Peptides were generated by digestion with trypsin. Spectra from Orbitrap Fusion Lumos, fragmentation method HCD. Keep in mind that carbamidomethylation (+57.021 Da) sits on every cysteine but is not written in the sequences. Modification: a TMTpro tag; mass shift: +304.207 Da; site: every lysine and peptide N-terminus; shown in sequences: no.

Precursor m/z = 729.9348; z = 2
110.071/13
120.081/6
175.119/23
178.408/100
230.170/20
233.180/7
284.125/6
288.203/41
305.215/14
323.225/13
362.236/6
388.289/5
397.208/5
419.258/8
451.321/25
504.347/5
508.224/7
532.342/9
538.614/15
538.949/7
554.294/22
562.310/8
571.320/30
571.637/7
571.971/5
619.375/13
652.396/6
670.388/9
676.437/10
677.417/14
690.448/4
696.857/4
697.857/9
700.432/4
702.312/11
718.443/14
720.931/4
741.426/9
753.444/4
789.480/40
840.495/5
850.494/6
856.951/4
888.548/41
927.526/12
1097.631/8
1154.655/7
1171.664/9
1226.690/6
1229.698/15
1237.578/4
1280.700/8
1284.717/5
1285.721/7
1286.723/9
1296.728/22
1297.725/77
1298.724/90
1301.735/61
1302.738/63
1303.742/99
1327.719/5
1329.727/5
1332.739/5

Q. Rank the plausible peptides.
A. GGLSVAVPGEIR
Match confidence: 99%

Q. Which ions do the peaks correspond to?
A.
- b7, 888.548
- y2, 288.203
- b6, 789.480
- y5, 571.320
- y1, 175.119
- y5-NH3, 554.294
- cleaved tag, 305.215
- b5, 718.443
- b4, 619.375
- y9, 927.526
- b10, 1171.664
- y7, 741.426
- y6, 670.388
- b3, 532.342
- y11, 1097.631
- b2, 419.258
- int PGE, 284.125
- b1, 362.236
- y8, 840.495
- a3, 504.347
- int PGEI, 397.208
- a5, 690.448
- b5-H2O, 700.432
- p-H2O 2+, 720.931

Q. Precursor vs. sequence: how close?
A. The calculated m/z is 729.9336, so the error is +1.6 ppm.

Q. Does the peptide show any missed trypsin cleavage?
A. None present.